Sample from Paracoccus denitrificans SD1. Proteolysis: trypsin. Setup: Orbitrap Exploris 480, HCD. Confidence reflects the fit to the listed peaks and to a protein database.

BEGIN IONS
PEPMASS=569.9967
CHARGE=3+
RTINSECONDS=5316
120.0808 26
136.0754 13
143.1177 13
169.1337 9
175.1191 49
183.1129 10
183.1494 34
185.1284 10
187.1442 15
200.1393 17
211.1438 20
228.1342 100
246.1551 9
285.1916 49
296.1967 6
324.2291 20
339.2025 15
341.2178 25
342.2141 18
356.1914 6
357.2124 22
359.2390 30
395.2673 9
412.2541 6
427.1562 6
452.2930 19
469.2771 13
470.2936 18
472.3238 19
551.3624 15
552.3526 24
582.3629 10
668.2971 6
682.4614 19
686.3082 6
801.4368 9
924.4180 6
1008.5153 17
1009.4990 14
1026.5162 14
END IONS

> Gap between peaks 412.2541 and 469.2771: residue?
The gap equals 57.0230 and corresponds to glycine (G), which has a residue mass of 57.0215.

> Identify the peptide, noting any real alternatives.
INIAGLNDNTIPILAR
Est. probability: 0.99
Competing matches: -

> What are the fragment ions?
175.12 (y1), 183.15 (int(IP-CO)), 185.13 (int(IA)), 200.14 (a2), 211.14 (int(IP)), 228.13 (b2), 246.16 (y2), 285.19 (y5++), 324.23 (int(IPI)), 341.22 (b3), 342.21 (y3-NH3), 356.19 (int(NIAG)), 359.24 (y3), 395.27 (int(PILA)), 412.25 (b4), 469.28 (b5), 472.32 (y4), 552.35 (y5-NH3), 582.36 (b6), 682.46 (y6), 1008.52 (b10-H2O), 1009.50 (b10-NH3), 1026.52 (b10)

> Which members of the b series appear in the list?
b2, b3, b4, b5, b6 and b10.

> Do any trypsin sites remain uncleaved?
Count: 0.

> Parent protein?
Aromatic-amino-acid aminotransferase (tyrB, P95468), residues 372 to 387.

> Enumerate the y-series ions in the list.
y1, y2, y3, y4, y5 and y6.